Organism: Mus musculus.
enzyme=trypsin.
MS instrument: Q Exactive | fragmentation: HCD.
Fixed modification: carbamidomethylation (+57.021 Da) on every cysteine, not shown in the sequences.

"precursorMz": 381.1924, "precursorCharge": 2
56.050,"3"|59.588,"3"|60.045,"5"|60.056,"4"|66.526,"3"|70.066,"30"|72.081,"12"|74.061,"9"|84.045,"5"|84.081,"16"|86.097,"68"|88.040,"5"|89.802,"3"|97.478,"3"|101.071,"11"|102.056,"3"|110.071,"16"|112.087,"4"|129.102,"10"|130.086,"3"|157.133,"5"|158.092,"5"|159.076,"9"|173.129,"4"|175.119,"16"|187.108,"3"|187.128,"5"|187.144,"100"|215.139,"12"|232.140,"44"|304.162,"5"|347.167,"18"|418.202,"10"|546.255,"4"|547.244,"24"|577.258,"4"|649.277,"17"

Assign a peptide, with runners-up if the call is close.
#1 TIEAN[Deamidated]GR (99%)

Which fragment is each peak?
[(175.119, "y1"), (232.140, "y2"), (347.167, "y3"), (418.202, "y4"), (547.244, "y5"), (215.139, "b2"), (158.092, "y1-NH3"), (74.061, "a1"), (187.144, "a2"), (84.045, "imm(E-H2O)"), (86.097, "imm(L/I)"), (102.056, "imm(E)"), (112.087, "imm(R-NH3)")]

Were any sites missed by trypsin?
The peptide contains none.

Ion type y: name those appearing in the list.
y1, y2, y3, y4 and y5.

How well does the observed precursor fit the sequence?
The mass error is -1.7 ppm, as the calculated m/z is 381.1930.

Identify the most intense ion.
m/z 187.144 represents a2, namely the first 2 residues (TI), charge 1+, minus CO.